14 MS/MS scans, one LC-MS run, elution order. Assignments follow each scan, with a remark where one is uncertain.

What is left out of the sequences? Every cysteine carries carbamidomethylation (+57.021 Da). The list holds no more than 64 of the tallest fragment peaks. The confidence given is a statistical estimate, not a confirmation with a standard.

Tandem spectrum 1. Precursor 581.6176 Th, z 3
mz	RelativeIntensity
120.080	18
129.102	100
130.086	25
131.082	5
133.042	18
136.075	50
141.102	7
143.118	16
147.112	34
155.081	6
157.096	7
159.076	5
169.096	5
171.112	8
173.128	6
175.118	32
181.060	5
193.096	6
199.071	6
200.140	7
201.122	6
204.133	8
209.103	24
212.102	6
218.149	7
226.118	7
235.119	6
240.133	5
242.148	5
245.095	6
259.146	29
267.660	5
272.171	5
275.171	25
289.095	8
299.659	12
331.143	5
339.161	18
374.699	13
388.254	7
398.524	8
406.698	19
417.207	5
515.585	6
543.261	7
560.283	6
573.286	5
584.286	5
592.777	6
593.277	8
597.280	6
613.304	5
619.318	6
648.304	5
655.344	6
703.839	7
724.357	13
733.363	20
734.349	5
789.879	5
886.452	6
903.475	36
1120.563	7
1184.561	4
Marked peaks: {"y1": 147.11, "y2": 218.15, "y3": 275.17, "y4": 388.25, "y6": 619.32, "y7": 733.36, "y9": 903.48, "y13^2": 703.84, "b2": 209.10, "y1-H2O": 129.10, "y1-NH3": 130.09, "y2-H2O": 200.14, "y2-NH3": 201.12, "precursor-CH4SO^3": 560.28, "internal ALG": 242.15, "immonium C(cam)": 133.04}
Top hit: HAKPM(ox)CVGLNCALGAK
Probability correct: 0.90
Precursor neutral mass: 1741.831 Da

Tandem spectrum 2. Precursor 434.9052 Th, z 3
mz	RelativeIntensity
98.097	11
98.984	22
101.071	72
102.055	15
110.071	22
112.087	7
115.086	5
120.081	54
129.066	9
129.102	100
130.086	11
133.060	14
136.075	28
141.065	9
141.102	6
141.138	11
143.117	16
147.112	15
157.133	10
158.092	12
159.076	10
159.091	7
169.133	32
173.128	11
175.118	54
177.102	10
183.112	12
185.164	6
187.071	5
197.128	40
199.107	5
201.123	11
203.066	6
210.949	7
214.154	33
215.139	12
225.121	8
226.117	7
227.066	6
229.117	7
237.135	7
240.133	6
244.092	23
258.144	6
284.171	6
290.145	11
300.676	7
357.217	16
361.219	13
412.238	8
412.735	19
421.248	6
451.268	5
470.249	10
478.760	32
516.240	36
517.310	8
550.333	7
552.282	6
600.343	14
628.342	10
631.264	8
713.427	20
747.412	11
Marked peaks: none
Top hit: no peptide assigned
Precursor neutral mass: 1301.694 Da

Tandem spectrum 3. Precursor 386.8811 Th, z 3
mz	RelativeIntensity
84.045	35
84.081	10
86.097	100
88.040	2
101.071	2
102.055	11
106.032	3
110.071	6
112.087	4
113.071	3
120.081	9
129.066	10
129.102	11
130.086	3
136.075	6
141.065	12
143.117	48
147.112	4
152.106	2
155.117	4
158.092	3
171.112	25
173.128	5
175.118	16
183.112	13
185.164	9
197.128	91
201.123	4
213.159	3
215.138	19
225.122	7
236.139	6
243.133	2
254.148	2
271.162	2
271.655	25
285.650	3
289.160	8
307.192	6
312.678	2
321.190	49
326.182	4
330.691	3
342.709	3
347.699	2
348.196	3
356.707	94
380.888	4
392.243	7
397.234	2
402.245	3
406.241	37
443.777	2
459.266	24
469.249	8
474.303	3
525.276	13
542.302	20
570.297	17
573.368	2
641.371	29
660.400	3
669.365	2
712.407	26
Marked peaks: none
Top hit: no peptide assigned
Precursor neutral mass: 1157.621 Da

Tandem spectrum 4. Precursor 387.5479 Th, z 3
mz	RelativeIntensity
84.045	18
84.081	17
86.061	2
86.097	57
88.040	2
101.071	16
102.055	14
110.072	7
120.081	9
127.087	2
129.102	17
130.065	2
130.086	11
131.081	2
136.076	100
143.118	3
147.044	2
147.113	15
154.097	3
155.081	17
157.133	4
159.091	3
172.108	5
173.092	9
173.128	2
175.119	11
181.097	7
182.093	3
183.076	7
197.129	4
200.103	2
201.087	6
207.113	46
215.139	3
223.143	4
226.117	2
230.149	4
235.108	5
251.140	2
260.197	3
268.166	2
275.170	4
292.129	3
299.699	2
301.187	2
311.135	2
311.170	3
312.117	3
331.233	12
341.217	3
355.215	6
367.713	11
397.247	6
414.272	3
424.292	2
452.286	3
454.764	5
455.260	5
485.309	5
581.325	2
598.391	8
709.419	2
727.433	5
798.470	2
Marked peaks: none
Top hit: unknown
Precursor neutral mass: 1159.622 Da

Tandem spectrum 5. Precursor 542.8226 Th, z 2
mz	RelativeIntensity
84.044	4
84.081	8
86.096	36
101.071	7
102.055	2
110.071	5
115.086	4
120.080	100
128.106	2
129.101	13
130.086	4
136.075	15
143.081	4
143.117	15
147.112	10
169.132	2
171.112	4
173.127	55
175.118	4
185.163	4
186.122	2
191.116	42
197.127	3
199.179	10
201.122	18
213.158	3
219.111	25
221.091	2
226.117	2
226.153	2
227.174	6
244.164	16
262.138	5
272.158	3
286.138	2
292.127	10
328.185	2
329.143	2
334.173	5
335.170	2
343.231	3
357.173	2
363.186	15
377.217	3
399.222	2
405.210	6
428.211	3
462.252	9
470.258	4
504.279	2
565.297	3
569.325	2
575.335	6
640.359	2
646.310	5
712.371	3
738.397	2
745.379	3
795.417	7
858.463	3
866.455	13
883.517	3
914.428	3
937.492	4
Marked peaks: none
Top hit: no reliable match
Precursor neutral mass: 1083.631 Da

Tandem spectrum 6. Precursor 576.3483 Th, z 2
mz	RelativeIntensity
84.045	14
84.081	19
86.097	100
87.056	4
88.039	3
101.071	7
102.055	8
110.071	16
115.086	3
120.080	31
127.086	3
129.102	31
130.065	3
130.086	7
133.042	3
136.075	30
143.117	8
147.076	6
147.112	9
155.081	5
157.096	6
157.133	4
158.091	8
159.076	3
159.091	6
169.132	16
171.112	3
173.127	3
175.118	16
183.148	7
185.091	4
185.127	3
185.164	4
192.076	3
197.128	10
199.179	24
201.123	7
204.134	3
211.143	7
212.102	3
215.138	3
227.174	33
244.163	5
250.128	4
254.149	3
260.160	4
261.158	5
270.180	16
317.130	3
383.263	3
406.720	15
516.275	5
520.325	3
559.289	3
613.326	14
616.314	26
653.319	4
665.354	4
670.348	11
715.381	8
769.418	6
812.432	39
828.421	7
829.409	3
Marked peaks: {"y1": 147.11, "y2": 204.13, "y7": 613.33, "b2": 157.10, "b3": 270.18, "b4": 383.26, "y1-NH3": 130.09, "a2": 129.10, "immonium K-NH3": 84.08, "immonium L/I": 86.10}
Top hit: GVLLRGPPGTGK
Probability correct: 0.70
Other candidates: something unlisted (prob. 0.30)
Precursor neutral mass: 1150.682 Da

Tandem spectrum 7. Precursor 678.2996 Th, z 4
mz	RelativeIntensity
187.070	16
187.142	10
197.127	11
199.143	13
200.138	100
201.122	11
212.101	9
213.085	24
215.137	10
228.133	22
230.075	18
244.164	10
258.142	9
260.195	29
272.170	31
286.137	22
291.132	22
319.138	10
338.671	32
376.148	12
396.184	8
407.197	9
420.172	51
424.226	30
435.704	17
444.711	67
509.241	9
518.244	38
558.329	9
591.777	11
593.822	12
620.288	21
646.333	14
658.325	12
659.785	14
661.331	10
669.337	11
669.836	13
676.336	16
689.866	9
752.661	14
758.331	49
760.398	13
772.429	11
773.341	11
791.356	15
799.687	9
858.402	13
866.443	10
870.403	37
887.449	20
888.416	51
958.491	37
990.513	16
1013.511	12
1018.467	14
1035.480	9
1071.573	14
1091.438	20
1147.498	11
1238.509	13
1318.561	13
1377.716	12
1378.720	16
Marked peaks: none
Top hit: none found
Precursor neutral mass: 2709.169 Da

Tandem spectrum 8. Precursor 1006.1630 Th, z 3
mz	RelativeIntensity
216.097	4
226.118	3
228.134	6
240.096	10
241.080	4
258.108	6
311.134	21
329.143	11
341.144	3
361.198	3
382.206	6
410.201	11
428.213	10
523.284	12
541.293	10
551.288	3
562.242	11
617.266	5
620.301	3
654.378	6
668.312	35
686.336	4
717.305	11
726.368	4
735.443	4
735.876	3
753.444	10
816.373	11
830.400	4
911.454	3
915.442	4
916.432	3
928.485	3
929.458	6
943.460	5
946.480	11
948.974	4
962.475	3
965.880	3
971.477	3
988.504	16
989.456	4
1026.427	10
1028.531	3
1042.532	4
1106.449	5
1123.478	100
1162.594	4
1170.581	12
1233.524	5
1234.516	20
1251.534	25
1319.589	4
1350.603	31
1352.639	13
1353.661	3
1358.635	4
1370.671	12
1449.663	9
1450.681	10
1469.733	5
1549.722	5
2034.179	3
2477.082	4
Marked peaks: none
Top hit: no reliable match
Precursor neutral mass: 3015.467 Da

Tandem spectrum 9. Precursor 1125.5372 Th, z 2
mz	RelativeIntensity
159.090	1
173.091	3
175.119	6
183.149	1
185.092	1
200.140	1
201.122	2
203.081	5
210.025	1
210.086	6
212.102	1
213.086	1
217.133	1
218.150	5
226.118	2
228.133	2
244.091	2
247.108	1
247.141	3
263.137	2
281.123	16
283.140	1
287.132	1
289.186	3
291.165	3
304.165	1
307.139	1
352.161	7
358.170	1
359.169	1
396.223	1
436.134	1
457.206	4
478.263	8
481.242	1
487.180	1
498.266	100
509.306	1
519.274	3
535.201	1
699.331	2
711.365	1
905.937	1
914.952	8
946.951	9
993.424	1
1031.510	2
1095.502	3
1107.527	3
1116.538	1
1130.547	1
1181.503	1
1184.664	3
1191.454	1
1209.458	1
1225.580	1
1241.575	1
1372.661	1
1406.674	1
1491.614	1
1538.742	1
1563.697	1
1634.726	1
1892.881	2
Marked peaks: {"y3": 291.17, "y5": 519.27, "y10": 1095.50, "y17": 1892.88, "y17^2": 946.95, "b2": 173.09, "b4": 358.17, "y17-CH4SO^2": 914.95, "b3-H2O": 212.10, "b12-NH3": 1225.58, "precursor-H2O^2": 1116.54}
Top hit: ATGQPPFDELVSNM(ox)EVLDGSK
Probability correct: 0.65
Other candidates: something unlisted (prob. 0.35)
Precursor neutral mass: 2249.060 Da

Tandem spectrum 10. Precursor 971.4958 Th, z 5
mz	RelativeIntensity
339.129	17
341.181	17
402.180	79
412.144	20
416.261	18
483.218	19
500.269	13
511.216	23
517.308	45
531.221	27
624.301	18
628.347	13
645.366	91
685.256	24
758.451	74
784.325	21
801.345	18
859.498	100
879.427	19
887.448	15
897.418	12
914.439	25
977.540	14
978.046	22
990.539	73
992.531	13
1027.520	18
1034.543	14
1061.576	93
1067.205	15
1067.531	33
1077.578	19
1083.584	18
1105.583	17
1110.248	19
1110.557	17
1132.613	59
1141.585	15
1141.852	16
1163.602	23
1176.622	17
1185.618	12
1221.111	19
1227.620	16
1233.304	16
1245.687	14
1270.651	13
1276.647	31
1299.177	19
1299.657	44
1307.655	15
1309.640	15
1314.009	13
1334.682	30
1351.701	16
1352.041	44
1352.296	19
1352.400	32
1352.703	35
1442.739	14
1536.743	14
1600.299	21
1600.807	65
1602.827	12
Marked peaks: none
Top hit: no confident match
Precursor neutral mass: 4852.443 Da

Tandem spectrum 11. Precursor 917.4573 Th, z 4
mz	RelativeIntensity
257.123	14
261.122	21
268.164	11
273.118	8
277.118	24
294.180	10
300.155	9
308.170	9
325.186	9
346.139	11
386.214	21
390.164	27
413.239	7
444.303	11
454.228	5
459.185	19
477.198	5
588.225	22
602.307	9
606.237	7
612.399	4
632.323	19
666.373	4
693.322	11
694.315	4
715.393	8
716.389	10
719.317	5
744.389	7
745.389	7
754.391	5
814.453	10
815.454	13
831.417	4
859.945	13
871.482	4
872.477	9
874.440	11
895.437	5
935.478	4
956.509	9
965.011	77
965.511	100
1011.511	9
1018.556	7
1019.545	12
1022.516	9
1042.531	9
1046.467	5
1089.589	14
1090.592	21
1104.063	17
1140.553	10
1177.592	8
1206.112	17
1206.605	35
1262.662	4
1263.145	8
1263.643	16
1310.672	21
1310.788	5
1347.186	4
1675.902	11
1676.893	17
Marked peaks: none
Top hit: none found
Precursor neutral mass: 3665.800 Da

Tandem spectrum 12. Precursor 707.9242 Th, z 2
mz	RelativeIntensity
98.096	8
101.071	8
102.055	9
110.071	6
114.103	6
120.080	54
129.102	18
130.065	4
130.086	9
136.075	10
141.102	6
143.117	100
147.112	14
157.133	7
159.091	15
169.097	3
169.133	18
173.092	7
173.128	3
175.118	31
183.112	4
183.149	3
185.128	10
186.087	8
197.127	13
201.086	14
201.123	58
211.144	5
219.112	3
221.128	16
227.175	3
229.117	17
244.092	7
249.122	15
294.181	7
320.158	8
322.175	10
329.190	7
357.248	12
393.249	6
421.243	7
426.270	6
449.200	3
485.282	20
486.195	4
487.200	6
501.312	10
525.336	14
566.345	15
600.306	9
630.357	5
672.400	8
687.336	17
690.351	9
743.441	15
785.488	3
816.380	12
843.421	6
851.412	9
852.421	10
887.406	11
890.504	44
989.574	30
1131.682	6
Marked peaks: none
Top hit: unidentified
Precursor neutral mass: 1413.834 Da

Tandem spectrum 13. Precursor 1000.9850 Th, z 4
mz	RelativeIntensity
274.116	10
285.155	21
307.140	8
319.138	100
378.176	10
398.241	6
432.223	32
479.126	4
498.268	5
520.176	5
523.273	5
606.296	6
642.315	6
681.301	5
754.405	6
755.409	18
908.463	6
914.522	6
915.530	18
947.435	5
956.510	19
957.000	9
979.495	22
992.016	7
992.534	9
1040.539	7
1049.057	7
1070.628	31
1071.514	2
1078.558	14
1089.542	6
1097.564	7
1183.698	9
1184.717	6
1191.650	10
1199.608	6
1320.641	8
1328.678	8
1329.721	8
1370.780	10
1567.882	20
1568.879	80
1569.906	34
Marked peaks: none
Top hit: no reliable match
Precursor neutral mass: 3999.911 Da

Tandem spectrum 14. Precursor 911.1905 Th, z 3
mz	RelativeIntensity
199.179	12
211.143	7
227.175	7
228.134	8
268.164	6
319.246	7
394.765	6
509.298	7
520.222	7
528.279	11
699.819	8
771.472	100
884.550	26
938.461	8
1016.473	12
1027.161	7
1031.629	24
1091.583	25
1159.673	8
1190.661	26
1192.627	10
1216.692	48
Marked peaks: none
Top hit: unassigned
Precursor neutral mass: 2730.550 Da

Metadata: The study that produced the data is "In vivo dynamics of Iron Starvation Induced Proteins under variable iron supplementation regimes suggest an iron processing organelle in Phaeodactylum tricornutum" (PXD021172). Taxon: Phaeodactylum tricornutum. Experimental condition: material: cells. Digest: trypsin. Instrument | Q Exactive Plus.